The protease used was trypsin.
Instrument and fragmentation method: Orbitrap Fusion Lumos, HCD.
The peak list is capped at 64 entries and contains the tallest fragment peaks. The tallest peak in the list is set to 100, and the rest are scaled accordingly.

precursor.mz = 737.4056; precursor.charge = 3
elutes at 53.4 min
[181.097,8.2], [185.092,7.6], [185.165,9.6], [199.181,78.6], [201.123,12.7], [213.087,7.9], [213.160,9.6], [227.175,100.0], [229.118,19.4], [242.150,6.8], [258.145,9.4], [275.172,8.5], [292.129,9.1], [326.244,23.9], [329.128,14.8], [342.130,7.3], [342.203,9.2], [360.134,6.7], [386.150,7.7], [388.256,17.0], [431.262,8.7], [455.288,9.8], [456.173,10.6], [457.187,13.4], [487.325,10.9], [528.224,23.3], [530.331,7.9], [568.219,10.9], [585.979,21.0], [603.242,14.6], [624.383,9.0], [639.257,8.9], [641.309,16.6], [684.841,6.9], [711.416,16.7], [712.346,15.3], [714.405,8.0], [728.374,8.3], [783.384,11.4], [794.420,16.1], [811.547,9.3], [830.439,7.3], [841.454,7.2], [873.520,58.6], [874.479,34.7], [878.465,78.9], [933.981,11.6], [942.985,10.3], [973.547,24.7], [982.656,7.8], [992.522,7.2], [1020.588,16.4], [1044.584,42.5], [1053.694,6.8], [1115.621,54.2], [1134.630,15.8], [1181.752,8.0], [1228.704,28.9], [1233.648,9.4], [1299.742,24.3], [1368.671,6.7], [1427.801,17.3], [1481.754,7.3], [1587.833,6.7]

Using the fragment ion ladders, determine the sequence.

The precursor m/z of 737.4056 at charge 3+ translates to a neutral mass of 2209.195 Da.

y series from the C-terminal end, starting value H2O + H+ (19.018):
y2 275.172: +256.154 = a gap that could be K + Q
y3 388.256: +113.084 = L/I
y4 487.325: +99.069 = V
y5 624.383: +137.058 = H
y6 711.416: +87.033 = S
y7 874.479: +163.063 = Y
y8 973.547: +99.068 = V
y9 1044.584: +71.037 = A
y10 1115.621: +71.037 = A
y11 1228.704: +113.083 = L/I
y12 1299.742: +71.038 = A
y? 1427.801: +128.059 = a gap that could be Q, or A + G
y? 1587.833: +160.032 = C(+57.02)
The gap from the last y ion to the whole peptide (MH+) is 622.37, which corresponds to a stretch that the mass alone does not identify

b ions in order from the N-terminus, measured from a proton (1.007):
b2 227.175: +226.168 = tentatively L/I + L/I
b3 326.244: +99.069 = V
b4 455.288: +129.044 = E

The complement of y 1587.833 lies 168.09 from b 455.288: a gap that could be A + P

Sequence with mass gaps: {226.168}VE{168.09}C(+57.02){128.059}ALAAVYSHVL{256.154}. I and L are not distinguished.

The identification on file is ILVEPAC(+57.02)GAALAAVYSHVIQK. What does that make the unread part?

226.168: IL, 226.168 by calculation
168.09: PA, 168.090 by calculation
128.059: GA, 128.059 by calculation
256.154: QK, 256.154 by calculation
The whole peptide comes to 2209.193 Da, against 2209.195 measured.

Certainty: 99%
Annotated peaks: 227.175 b2, 878.465 y17^2+, 199.181 a2, 1115.621 y10, 1044.584 y9, 874.479 y7, 1228.704 y11, 973.547 y8, 1299.742 y12, 326.244 b3, 528.224 int PAC(+57.02)GAA, 229.118 int VE, 1427.801 y14, 388.256 y3, 711.416 y6, 794.420 y15^2+, 329.128 int PAC(+57.02), 457.187 int PAC(+57.02)GA, 201.123 int VE-CO, 933.981 y18-H2O^2+, 487.325 y4, 942.985 y18^2+, 455.288 b4, 185.165 int LV-CO, 213.160 int LV, 258.145 y2-NH3, 342.203 int LVE, 624.383 y5, 275.172 y2, 714.405 y14^2+, 386.150 int PAC(+57.02)G, 992.522 y19^2+, 242.150 int IQ, 360.134 int AC(+57.02)GA, 1587.833 y15
Likely interfering peptide: DPENFPFVVLGNK/2 at m/z 738.38, with 213.087 b2, 342.130 b3, 431.262 y4, 456.173 b4, 530.331 y5, 603.242 b5, 873.520 y8, 1020.588 y9, 1134.630 y10